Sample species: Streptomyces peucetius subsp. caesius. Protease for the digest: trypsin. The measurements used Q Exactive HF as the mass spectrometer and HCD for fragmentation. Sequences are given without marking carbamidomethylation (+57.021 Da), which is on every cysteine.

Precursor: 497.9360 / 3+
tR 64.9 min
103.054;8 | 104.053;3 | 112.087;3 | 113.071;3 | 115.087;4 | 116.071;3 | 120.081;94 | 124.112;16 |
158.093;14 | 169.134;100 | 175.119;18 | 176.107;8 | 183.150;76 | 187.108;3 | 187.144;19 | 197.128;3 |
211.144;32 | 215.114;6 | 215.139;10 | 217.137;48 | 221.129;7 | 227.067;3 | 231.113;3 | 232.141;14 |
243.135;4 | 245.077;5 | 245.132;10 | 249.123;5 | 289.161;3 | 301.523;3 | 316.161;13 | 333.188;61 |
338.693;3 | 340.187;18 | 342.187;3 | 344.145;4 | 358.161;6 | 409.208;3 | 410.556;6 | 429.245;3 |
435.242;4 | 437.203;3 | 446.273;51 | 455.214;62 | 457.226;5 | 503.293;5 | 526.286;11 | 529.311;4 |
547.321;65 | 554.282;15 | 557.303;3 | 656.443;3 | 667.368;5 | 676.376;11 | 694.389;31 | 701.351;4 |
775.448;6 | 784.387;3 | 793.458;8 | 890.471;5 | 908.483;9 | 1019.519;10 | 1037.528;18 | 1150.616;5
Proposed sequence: LMPIEDVFTITGR
Estimated confidence: very strong
Alternative assignments: none
Molecular formula: C67H110N16O20S; Calculated monoisotopic mass: 1490.7803 Da; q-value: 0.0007; Organism: Streptomyces peucetius; Cleavage: one end was not made by the enzyme; Residues the ladder does not order: L1-M2
Assignments: y1+ = 175.119; y2+ = 232.141; y3+ = 333.188; y4+ = 446.273; y5+ = 547.321; y6+ = 694.389; y7+ = 793.458; y8+ = 908.483; y9+ = 1037.528; y10+ = 1150.616; b2+ = 245.132; b3+ = 342.187; y1-NH3+ = 158.093; y2-NH3+ = 215.114; y3-NH3+ = 316.161; y4-NH3+ = 429.245; y5-H2O+ = 529.311; y6-H2O+ = 676.376; y6-H2O++ = 338.693; y7-H2O+ = 775.448; y8-H2O+ = 890.471; y9-H2O+ = 1019.519; a2+ = 217.137; int(PI-CO) = 183.150; int(TI-CO) = 187.144; int(TI-H2O) = 197.128; int(PI) = 211.144; int(TI) = 215.139; int(FT-CO) = 221.129; int(ED-H2O) = 227.067; int(FT-H2O) = 231.113; int(IE) = 243.135; int(ED) = 245.077; int(FT) = 249.123; int(PIE) = 340.187; int(EDV) = 344.145; int(IED) = 358.161; int(PIED) = 455.214; int(IEDV) = 457.226; int(PIEDV) = 554.282; int(PIEDVF) = 701.351; immonium M = 104.053; immonium R-NH3 = 112.087; immonium F = 120.081